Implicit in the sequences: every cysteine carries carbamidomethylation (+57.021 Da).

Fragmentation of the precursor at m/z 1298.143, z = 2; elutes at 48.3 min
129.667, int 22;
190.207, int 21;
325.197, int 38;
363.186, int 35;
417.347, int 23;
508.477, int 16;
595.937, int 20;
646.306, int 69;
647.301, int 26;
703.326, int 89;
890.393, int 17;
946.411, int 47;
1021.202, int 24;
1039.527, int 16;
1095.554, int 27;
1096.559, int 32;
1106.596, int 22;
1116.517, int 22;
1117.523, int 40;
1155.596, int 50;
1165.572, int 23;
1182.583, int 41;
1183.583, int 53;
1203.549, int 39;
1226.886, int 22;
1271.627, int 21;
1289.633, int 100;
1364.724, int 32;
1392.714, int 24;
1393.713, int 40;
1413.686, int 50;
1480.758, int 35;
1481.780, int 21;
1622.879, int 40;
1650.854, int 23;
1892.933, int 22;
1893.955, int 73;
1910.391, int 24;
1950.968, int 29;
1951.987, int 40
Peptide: PARPNLSGSSAGSPLSGLGGEGPGESEK
Estimated confidence: 90%
Alternatives: none close
Modifications: none; Explained intensity: 54%; Precursor neutral mass: 2594.271 Da; Order not fixed by the main ion series: P1-R3, P4-G12, P14-L15, G17-L18, G19-E21, P23-E25, S26-K28
Fragment annotation:
  325.197 b3
  363.186 y3
  646.306 y6
  703.326 y7
  946.411 y10
  1095.554 b12
  1096.559 b12 M+1
  1116.517 y12
  1182.583 b13
  1183.583 b13 M+1
  1203.549 y13
  1289.633 precursor-NH3++
  1364.724 a15
  1392.714 b15
  1393.713 b15 M+1
  1413.686 y15
  1892.933 b21

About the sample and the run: Organism: Homo sapiens. Recorded for this sample: clinical group: histologically normal; time: adult; material: pancreas; extract: basic reversed-phase peptide fractionation; method: basic reversed-phase fractionation, LTQ Orbitrap Elite; fraction: 08. Protein digestion was performed with trypsin. Frag. method: HCD.